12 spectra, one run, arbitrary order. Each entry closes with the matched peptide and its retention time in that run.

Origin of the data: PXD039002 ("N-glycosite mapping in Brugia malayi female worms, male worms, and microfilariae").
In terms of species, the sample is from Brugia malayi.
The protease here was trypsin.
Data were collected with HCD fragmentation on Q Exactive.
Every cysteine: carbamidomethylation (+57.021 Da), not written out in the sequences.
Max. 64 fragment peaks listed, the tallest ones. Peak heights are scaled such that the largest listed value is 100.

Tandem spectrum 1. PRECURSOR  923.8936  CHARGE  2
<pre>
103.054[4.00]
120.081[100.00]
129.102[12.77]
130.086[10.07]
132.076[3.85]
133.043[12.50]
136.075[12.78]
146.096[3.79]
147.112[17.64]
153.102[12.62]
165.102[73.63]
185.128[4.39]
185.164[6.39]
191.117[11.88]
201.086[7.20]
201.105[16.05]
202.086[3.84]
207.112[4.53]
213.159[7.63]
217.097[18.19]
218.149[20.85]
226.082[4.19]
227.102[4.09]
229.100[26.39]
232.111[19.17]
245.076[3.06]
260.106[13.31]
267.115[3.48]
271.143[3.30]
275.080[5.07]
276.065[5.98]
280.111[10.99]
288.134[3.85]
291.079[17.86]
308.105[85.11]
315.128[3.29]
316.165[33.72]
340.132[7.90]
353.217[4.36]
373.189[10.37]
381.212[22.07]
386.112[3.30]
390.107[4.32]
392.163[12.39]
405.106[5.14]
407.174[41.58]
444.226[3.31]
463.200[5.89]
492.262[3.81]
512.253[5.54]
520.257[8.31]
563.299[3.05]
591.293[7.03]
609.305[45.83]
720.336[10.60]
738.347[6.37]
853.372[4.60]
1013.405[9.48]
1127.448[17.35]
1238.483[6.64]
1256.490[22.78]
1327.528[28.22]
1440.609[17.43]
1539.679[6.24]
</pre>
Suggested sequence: FCVLAENCDEPMYAK (high, 99%)
Interpreted peaks: 120.081 [immonium F], 129.102 [y1-H2O], 130.086 [y1-NH3], 133.043 [immonium C(cam)], 136.075 [immonium Y], 147.112 [y1], 185.128 [internal LA], 185.164 [internal VL-CO], 201.086 [internal AE], 201.105 [internal PM-CO], 213.159 [internal VL], 218.149 [y2], 227.102 [internal EP], 229.100 [internal PM], 232.111 [internal CV-CO], 245.076 [internal DE], 260.106 [internal CV], 275.080 [internal NC], 276.065 [internal CD], 280.111 [a2], 308.105 [b2], 315.128 [internal AEN], 373.189 [internal CVL], 381.212 [y3], 390.107 [internal NCD], 392.163 [internal PMY], 405.106 [internal CDE], 407.174 [b3], 444.226 [internal CVLA], 463.200 [internal PMYA], 492.262 [a4], 512.253 [y4], 520.257 [b4], 563.299 [a5], 591.293 [b5], 609.305 [y5], 720.336 [b6], 738.347 [y6], 853.372 [y7], 1013.405 [y8], 1127.448 [y9], 1238.483 [b10], 1256.490 [y10], 1327.528 [y11], 1440.609 [y12], 1539.679 [y13]
tR = 71.6 min

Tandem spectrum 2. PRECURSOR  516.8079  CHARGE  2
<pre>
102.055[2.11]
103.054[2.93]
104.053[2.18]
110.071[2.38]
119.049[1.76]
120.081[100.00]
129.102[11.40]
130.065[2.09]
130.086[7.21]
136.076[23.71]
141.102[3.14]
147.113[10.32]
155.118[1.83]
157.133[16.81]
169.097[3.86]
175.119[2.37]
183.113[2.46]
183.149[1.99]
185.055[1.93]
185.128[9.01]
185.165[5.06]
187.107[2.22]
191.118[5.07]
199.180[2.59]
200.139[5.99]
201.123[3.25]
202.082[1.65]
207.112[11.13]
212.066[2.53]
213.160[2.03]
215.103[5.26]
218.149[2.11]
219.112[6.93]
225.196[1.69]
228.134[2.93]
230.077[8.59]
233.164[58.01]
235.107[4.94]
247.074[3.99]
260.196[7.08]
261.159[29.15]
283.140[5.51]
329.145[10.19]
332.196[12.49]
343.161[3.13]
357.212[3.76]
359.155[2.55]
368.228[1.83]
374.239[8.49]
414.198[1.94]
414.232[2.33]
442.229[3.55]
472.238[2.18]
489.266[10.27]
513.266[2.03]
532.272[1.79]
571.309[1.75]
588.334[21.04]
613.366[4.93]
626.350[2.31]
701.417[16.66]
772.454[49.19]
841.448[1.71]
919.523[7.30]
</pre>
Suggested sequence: LFAIVDNLK (high, 99%)
Interpreted peaks: 120.081 [immonium F], 129.102 [y1-H2O], 130.086 [y1-NH3], 147.113 [y1], 157.133 [internal AI-CO], 185.128 [internal AI], 185.165 [internal IV-CO], 187.107 [internal VD-CO], 191.118 [internal FA-CO], 200.139 [internal NL-CO], 202.082 [internal DN-CO], 213.160 [internal IV], 215.103 [internal VD], 219.112 [internal FA], 228.134 [internal NL], 230.077 [internal DN], 233.164 [a2], 260.196 [y2], 261.159 [b2], 329.145 [internal VDN], 332.196 [b3], 343.161 [internal DNL], 357.212 [y3-NH3], 374.239 [y3], 442.229 [internal IVDN], 472.238 [y4-NH3], 489.266 [y4], 571.309 [y5-NH3], 588.334 [y5], 701.417 [y6], 772.454 [y7], 919.523 [y8]
tR = 78.8 min

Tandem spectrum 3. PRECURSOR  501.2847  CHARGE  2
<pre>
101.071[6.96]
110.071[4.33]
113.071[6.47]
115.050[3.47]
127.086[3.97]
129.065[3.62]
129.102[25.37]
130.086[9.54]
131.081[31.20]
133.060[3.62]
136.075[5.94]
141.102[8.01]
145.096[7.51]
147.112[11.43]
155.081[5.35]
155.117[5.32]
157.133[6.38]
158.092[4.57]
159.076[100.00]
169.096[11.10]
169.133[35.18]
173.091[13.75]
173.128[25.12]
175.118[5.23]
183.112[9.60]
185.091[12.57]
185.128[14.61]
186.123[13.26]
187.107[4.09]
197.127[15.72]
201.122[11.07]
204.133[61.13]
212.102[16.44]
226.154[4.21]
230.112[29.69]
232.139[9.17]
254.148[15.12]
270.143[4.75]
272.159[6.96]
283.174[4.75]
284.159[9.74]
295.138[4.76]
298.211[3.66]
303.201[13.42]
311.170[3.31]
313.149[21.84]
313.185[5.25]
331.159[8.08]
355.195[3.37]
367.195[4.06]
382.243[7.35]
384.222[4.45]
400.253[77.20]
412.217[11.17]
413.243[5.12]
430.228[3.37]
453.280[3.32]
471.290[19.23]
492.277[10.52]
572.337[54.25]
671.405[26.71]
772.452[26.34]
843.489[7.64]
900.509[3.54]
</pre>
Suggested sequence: TGATVTAPVGK (high, 99%)
Interpreted peaks: 101.071 [internal GA-CO], 129.065 [internal GA], 129.102 [y1-H2O], 130.086 [y1-NH3], 131.081 [a2], 141.102 [internal AP-CO], 145.096 [internal AT-CO], 147.112 [y1], 155.081 [internal AT-H2O], 159.076 [b2], 169.096 [internal AP], 169.133 [internal PV-CO], 173.091 [internal AT], 173.128 [internal TV-CO], 183.112 [internal TV-H2O], 186.123 [y2-H2O], 187.107 [y2-NH3], 197.127 [internal PV], 201.122 [internal TV], 204.133 [y2], 212.102 [b3-H2O], 230.112 [b3], 254.148 [internal PVG], 270.143 [internal TAP], 272.159 [internal ATV], 303.201 [y3], 313.149 [b4-H2O], 331.159 [b4], 382.243 [y4-H2O], 400.253 [y4], 412.217 [b5-H2O], 413.243 [y9-H2O++], 430.228 [b5], 471.290 [y5], 492.277 [parent-H2O++], 572.337 [y6], 671.405 [y7], 772.452 [y8], 843.489 [y9], 900.509 [y10]
tR = 32.9 min

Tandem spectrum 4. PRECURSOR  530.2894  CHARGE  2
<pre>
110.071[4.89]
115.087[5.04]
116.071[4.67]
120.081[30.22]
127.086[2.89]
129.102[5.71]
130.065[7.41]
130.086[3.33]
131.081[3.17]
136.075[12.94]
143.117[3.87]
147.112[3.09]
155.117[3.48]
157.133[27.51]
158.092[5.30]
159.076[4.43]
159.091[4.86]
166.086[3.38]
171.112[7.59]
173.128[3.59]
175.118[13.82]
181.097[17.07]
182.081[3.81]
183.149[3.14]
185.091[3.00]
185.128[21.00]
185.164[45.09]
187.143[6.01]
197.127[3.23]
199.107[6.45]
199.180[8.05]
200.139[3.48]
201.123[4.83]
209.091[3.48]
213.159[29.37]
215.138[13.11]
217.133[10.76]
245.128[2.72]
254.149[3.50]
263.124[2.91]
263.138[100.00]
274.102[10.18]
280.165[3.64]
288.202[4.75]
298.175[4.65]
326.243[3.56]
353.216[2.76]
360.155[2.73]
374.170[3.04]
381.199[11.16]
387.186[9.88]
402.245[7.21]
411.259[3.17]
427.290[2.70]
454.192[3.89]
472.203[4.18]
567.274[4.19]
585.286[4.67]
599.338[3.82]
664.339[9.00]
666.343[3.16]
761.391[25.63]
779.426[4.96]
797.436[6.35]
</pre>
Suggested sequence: VIITGDPTPF (high, 99%)
Interpreted peaks: 120.081 [immonium F], 166.086 [y1], 185.164 [a2], 213.159 [b2], 245.128 [y2-H2O], 263.138 [y2], 274.102 [internal TGD], 326.243 [b3], 387.186 [internal ITGD], 427.290 [b4], 599.338 [b6], 779.426 [b8-H2O], 797.436 [b8]
tR = 86.7 min

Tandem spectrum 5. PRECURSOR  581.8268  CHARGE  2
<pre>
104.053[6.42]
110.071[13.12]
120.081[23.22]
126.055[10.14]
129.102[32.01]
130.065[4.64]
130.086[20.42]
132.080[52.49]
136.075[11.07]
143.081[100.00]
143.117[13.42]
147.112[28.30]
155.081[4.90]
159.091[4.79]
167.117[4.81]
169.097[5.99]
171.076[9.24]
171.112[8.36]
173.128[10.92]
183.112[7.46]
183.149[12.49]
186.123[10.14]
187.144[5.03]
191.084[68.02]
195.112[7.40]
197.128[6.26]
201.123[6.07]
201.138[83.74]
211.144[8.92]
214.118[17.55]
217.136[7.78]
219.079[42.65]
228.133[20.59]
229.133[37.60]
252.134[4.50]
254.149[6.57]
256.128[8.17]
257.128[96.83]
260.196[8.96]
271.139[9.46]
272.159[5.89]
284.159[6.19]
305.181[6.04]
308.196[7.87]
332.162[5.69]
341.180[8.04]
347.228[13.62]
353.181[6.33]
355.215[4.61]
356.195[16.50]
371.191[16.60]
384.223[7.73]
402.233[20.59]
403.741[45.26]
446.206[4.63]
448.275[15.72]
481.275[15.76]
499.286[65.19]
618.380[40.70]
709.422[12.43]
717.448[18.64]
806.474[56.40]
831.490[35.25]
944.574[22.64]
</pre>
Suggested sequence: SMINVGLTSLK (high, 99%)
Interpreted peaks: 104.053 [immonium M], 129.102 [y1-H2O], 130.086 [y1-NH3], 147.112 [y1], 191.084 [a2], 219.079 [b2], 254.149 [internal GLT-H2O], 260.196 [y2], 271.139 [internal NVG], 272.159 [internal GLT], 332.162 [b3], 347.228 [y3], 384.223 [internal INVG], 446.206 [b4], 448.275 [y4], 618.380 [y6], 717.448 [y7], 831.490 [y8], 944.574 [y9]
tR = 74.1 min

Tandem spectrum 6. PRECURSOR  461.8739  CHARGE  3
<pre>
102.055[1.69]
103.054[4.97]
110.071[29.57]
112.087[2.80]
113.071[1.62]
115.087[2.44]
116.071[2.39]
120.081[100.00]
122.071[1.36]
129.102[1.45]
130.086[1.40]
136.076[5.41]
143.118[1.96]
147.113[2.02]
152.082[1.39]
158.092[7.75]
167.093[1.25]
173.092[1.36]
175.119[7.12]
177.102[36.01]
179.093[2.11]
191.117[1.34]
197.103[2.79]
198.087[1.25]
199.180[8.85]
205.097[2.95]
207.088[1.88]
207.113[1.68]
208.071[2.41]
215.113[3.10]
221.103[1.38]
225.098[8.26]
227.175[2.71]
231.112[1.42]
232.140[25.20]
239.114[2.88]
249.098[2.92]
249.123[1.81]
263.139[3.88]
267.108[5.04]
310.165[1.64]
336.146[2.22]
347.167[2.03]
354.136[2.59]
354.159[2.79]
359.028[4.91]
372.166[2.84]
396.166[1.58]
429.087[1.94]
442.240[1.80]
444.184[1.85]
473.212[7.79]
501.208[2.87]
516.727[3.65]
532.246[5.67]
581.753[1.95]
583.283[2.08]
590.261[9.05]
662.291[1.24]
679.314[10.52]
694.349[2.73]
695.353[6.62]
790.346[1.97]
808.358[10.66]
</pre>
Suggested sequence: GFFSHEFANN(deam)GR (high, 99%)
Interpreted peaks: 102.055 [immonium E], 110.071 [immonium H], 112.087 [immonium R-NH3], 120.081 [immonium F], 158.092 [y1-NH3], 175.119 [y1], 177.102 [a2], 197.103 [internal SH-CO], 205.097 [b2], 207.088 [internal SH-H2O], 215.113 [y2-NH3], 225.098 [internal SH], 232.140 [y2], 239.114 [internal HE-CO], 249.098 [internal HE-H2O], 267.108 [internal HE], 347.167 [y3], 372.166 [internal FSH], 396.166 [y7-NH3++], 444.184 [y4-NH3], 473.212 [y8++], 501.208 [internal FSHE], 516.727 [y9++], 532.246 [y5], 581.753 [y10-NH3++], 590.261 [y10++], 662.291 [y6-NH3], 679.314 [y6], 790.346 [y7-H2O], 808.358 [y7]
tR = 53.5 min

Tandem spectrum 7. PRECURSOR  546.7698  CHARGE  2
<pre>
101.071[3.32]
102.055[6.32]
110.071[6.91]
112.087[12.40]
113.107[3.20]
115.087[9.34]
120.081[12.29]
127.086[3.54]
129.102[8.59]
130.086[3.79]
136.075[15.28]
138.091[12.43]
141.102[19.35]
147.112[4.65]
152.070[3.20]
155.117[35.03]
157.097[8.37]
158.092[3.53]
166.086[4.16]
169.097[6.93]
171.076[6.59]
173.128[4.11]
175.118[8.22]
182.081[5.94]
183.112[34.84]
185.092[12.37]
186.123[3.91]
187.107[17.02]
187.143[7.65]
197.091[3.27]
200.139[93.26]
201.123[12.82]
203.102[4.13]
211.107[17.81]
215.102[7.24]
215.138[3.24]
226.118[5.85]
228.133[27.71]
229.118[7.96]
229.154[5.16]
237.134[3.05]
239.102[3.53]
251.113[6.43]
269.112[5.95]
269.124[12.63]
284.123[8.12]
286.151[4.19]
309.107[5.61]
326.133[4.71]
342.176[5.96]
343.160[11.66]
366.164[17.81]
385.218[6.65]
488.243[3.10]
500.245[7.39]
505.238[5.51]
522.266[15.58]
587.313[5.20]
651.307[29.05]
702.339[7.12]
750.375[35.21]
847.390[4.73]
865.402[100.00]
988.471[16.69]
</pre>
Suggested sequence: NLDVERPSY (high, 99%)
Interpreted peaks: 102.055 [immonium E], 112.087 [immonium R-NH3], 136.075 [immonium Y], 157.097 [internal PS-CO], 182.081 [y1], 185.092 [internal PS], 187.107 [internal DV-CO], 200.139 [a2], 201.123 [internal LD-CO], 211.107 [b2-NH3], 215.102 [internal DV], 228.133 [b2], 229.118 [internal LD], 269.112 [y2], 286.151 [internal ER], 326.133 [b3-NH3], 343.160 [b3], 366.164 [y3], 385.218 [internal VER], 500.245 [internal DVER], 505.238 [y4-NH3], 522.266 [y4], 651.307 [y5], 750.375 [y6], 847.390 [y7-H2O], 865.402 [y7]
tR = 50.2 min

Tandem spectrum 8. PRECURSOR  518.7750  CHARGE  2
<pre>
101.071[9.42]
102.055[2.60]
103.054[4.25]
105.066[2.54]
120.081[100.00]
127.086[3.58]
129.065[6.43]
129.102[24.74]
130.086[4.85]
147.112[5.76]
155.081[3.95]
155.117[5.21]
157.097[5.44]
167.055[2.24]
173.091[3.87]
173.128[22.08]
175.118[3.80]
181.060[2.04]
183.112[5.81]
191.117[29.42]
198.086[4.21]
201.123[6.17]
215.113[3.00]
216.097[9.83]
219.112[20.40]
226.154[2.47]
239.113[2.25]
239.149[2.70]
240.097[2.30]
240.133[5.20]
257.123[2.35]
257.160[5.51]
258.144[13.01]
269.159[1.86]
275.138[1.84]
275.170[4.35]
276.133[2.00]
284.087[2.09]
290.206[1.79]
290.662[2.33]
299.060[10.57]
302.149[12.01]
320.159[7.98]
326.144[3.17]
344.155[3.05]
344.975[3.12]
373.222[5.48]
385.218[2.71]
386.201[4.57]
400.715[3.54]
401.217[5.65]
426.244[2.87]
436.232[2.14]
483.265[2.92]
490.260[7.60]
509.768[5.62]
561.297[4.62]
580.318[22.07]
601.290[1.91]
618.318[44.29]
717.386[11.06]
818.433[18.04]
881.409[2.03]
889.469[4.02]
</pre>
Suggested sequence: FATVGASQQK (high, 99%)
Interpreted peaks: 101.071 [immonium Q], 120.081 [immonium F], 129.065 [internal GA], 129.102 [y1-H2O], 130.086 [y1-NH3], 147.112 [y1], 155.081 [internal AT-H2O], 157.097 [internal VG], 173.091 [internal AT], 173.128 [internal TV-CO], 183.112 [internal TV-H2O], 191.117 [a2], 198.086 [internal SQ-H2O], 201.123 [internal TV], 216.097 [internal SQ], 219.112 [b2], 257.123 [internal QQ], 257.160 [y2-H2O], 258.144 [y2-NH3], 275.170 [y2], 302.149 [b3-H2O], 320.159 [b3], 326.144 [internal SQQ-H2O], 344.155 [internal SQQ], 385.218 [y3-H2O], 386.201 [y3-NH3], 400.715 [y8-H2O++], 401.217 [b4-H2O], 436.232 [y9-H2O++], 490.260 [y4], 509.768 [parent-H2O++], 561.297 [y5], 601.290 [y6-NH3], 618.318 [y6], 717.386 [y7], 818.433 [y8], 889.469 [y9]
tR = 29.6 min

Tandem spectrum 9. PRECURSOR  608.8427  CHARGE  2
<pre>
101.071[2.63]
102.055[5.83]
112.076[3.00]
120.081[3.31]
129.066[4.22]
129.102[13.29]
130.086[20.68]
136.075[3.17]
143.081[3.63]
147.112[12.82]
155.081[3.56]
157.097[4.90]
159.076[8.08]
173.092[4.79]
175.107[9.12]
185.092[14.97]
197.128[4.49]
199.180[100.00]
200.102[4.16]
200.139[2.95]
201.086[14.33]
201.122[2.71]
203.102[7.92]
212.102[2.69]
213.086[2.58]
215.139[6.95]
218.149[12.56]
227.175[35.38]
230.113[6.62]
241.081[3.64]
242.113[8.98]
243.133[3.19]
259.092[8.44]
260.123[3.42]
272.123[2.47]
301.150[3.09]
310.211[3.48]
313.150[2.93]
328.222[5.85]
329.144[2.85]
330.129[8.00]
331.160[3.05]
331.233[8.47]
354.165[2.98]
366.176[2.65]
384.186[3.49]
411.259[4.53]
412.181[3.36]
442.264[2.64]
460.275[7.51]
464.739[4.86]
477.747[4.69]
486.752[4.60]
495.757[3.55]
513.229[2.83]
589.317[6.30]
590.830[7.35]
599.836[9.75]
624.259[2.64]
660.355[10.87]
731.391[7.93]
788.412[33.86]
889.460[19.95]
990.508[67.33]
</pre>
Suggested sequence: LITTGAAEELAK (high, 99%)
Interpreted peaks: 101.071 [internal GA-CO], 102.055 [immonium E], 129.066 [internal GA], 129.102 [y1-H2O], 130.086 [y1-NH3], 143.081 [internal AA], 147.112 [y1], 159.076 [internal TG], 173.092 [internal AE-CO], 175.107 [internal TT-CO], 185.092 [internal TT-H2O], 197.128 [internal IT-H2O], 199.180 [a2], 200.102 [internal GAA], 200.139 [y2-H2O], 201.086 [internal AE], 201.122 [y2-NH3], 203.102 [internal TT], 212.102 [internal TGA-H2O], 215.139 [internal IT], 218.149 [y2], 227.175 [b2], 230.113 [internal TGA], 241.081 [internal EE-H2O], 242.113 [internal TTG-H2O], 243.133 [internal EL], 259.092 [internal EE], 260.123 [internal TTG], 272.123 [internal AAE], 301.150 [internal TGAA], 310.211 [b3-H2O], 328.222 [b3], 329.144 [internal GAAE], 330.129 [internal AEE], 331.160 [internal TTGA], 331.233 [y3], 411.259 [b4-H2O], 442.264 [y4-H2O], 460.275 [y4], 486.752 [y10-H2O++], 495.757 [y10++], 589.317 [y5], 599.836 [parent-H2O++], 660.355 [y6], 731.391 [y7], 788.412 [y8], 889.460 [y9], 990.508 [y10]
tR = 54.8 min

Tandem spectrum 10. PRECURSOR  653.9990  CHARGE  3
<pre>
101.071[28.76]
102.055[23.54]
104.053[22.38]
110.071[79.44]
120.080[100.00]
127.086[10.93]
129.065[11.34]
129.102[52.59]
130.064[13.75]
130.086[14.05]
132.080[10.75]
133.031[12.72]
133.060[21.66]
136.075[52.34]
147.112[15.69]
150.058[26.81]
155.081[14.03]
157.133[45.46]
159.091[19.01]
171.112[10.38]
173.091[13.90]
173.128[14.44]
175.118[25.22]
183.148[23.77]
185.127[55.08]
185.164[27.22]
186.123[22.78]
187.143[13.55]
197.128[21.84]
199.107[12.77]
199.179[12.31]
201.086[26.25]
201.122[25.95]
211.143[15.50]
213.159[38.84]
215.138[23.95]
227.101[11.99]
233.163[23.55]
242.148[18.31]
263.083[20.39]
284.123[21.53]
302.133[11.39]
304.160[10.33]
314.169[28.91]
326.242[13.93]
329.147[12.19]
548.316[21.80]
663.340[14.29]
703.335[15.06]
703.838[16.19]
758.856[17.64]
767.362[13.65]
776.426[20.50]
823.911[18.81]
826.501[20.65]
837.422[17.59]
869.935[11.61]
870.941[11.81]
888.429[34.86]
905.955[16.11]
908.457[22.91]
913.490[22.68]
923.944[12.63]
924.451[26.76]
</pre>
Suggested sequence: IAELQTEDFHLDRPLY (high, 99%)
Interpreted peaks: 101.071 [immonium Q], 102.055 [immonium E], 110.071 [immonium H], 120.080 [immonium F], 136.075 [immonium Y], 157.133 [a2], 185.127 [b2], 314.169 [b3], 548.316 [y4], 663.340 [y5], 703.335 [y11++], 703.838 [y11++ isotope], 758.856 [y12-NH3++], 767.362 [y12++], 776.426 [y6], 823.911 [y13++], 888.429 [y14++], 913.490 [y7], 923.944 [y15++], 924.451 [y15++ isotope]
tR = 87.0 min

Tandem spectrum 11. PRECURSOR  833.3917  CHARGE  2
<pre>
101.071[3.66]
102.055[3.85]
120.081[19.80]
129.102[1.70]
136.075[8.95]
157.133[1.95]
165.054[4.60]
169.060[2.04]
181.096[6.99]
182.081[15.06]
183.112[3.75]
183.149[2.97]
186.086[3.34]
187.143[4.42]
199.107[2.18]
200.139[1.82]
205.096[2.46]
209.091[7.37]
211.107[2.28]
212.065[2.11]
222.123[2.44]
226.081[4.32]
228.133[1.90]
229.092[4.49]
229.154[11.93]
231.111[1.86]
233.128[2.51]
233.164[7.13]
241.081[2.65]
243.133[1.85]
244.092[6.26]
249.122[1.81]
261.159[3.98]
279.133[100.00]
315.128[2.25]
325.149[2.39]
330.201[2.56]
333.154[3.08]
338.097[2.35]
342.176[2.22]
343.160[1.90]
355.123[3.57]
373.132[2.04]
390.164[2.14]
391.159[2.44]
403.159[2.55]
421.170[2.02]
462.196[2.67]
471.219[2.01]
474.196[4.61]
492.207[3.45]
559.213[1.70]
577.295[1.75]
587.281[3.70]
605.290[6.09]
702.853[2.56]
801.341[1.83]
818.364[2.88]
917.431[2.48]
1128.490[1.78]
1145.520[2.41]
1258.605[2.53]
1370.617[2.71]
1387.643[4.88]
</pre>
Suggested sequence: IFGQENEVNNIEPY (high, 99%)
Interpreted peaks: 101.071 [immonium Q], 102.055 [immonium E], 120.081 [immonium F], 136.075 [immonium Y], 182.081 [y1], 186.086 [internal GQ], 200.139 [internal NI-CO], 205.096 [internal FG], 226.081 [internal EN-H2O], 228.133 [internal NI], 229.092 [internal NN], 233.164 [a2], 243.133 [internal IE], 244.092 [internal EN], 261.159 [b2], 279.133 [y2], 315.128 [internal GQE], 325.149 [internal NEV-H2O], 333.154 [internal FGQ], 342.176 [internal NNI], 343.160 [internal NEV], 355.123 [internal ENE-H2O], 373.132 [internal ENE], 390.164 [y3-H2O], 462.196 [internal FGQE], 471.219 [internal NNIE], 801.341 [b7-NH3], 818.364 [b7], 917.431 [b8], 1128.490 [b10-NH3], 1145.520 [b10], 1258.605 [b11], 1370.617 [b12-NH3], 1387.643 [b12]
tR = 84.8 min

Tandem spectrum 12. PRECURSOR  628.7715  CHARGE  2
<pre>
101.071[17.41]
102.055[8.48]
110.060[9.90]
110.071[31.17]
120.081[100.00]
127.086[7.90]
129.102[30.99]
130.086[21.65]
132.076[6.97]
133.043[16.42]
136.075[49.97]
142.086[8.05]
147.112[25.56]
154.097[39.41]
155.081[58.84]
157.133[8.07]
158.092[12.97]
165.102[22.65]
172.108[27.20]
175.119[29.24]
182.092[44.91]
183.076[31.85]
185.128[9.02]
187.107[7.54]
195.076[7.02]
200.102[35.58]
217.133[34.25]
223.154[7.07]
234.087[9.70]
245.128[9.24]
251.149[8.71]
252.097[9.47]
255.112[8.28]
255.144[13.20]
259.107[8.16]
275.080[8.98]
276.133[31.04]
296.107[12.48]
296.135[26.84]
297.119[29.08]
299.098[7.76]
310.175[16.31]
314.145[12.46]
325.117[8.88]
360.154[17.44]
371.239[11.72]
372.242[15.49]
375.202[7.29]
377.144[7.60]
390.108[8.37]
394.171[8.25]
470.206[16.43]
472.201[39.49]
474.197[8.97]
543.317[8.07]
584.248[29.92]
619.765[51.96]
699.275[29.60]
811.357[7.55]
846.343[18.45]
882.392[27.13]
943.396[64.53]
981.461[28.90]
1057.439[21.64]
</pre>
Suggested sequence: QANPFDNCYK (high, 99%)
Interpreted peaks: 101.071 [a1], 120.081 [immonium F], 129.102 [y1-H2O], 130.086 [y1-NH3], 133.043 [immonium C(cam)], 136.075 [immonium Y], 147.112 [y1], 172.108 [a2], 182.092 [b2-H2O], 183.076 [b2-NH3], 200.102 [b2], 217.133 [internal PF-CO], 245.128 [internal PF], 275.080 [internal NC], 296.135 [b3-H2O], 297.119 [b3-NH3], 310.175 [y2], 314.145 [b3], 360.154 [internal PFD], 377.144 [internal FDN], 390.108 [internal DNC], 394.171 [b4-NH3], 470.206 [y3], 472.201 [y7++], 474.197 [internal NPFD], 584.248 [y4], 619.765 [parent-H2O++], 699.275 [y5], 846.343 [y6], 943.396 [y7], 1057.439 [y8]
tR = 45.6 min